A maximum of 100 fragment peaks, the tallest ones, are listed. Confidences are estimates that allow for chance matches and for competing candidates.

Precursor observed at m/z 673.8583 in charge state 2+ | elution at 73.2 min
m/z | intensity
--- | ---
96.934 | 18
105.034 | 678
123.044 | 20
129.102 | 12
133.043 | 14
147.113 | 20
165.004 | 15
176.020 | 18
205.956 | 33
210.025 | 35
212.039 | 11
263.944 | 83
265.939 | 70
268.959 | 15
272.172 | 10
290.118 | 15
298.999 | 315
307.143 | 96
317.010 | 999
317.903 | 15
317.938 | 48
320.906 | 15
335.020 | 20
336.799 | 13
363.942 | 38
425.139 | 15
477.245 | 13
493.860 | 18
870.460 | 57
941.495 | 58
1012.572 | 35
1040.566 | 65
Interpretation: IASRDVIDAVC[+57.0215]K
Assignment confidence: 90%
Not ruled out: none
PTMs: carbamidomethylation on C11
Chemical formula: C56H99N17O19S
Share of listed intensity explained: 13%
Cleavages seen: 4 of 11
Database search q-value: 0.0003
Precursor neutral mass: 1345.702 Da
Marked peaks: {"y1": 147.113, "y2": 307.143, "y4": 477.245, "b8": 870.460, "b9": 941.495, "b10": 1040.566, "y1-H2O": 129.102, "y2-NH3": 290.118, "a10": 1012.572, "imm C(cam)": 133.043}

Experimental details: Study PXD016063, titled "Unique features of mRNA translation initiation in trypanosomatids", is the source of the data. Species in the dataset: Leishmania tarentolae and Trypanosoma cruzi strain CL Brener. The digestion used trypsin. The instrument in this experiment was Q Exactive.